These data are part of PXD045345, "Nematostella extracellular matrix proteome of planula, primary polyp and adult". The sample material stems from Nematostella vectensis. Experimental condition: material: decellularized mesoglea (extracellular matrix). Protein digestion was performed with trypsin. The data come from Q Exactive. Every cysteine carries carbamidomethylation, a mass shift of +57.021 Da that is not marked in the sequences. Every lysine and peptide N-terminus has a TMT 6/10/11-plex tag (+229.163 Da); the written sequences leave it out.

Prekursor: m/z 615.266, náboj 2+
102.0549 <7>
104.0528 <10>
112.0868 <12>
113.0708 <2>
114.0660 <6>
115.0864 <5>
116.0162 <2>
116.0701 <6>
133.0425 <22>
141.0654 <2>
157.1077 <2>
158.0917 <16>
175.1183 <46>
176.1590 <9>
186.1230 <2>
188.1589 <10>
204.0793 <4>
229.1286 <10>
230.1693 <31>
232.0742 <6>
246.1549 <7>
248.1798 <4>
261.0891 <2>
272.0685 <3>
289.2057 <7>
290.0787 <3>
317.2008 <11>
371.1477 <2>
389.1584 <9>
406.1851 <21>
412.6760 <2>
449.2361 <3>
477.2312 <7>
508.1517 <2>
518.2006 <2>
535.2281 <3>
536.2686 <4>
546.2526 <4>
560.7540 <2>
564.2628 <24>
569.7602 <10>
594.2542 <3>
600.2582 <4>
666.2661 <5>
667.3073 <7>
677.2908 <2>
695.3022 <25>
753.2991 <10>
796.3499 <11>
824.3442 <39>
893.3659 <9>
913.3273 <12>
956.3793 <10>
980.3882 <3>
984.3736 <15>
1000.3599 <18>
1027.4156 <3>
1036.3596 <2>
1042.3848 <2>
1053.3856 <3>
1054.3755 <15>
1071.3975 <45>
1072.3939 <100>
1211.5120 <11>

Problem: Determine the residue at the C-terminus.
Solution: Arginine, symbol R.

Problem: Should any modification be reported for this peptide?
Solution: The answer is no.

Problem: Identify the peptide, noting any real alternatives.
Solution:
- SCSMECAR - 99%

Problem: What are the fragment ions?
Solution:
102.05  immonium E
104.05  immonium M
112.09  immonium R-NH3
133.04  immonium C(cam)
157.11  y1-H2O
158.09  y1-NH3
175.12  y1
204.08  int(CA-CO)
229.13  y2-NH3
230.17  cleaved tag
232.07  int(CA)
246.15  y2
261.09  int(ME)
272.07  int(EC-H2O)
289.21  a1
290.08  int(EC)
317.20  b1
389.16  y3-NH3
406.19  y3
449.24  a2
477.23  b2
508.15  int(CSME)
518.20  y4-NH3
535.23  y4
536.27  a3
546.25  b3-H2O
564.26  b3
666.27  y5
667.31  a4
677.29  b4-H2O
695.30  b4
753.30  y6
796.35  a5
824.34  b5
913.33  y7
956.38  a6
984.37  b6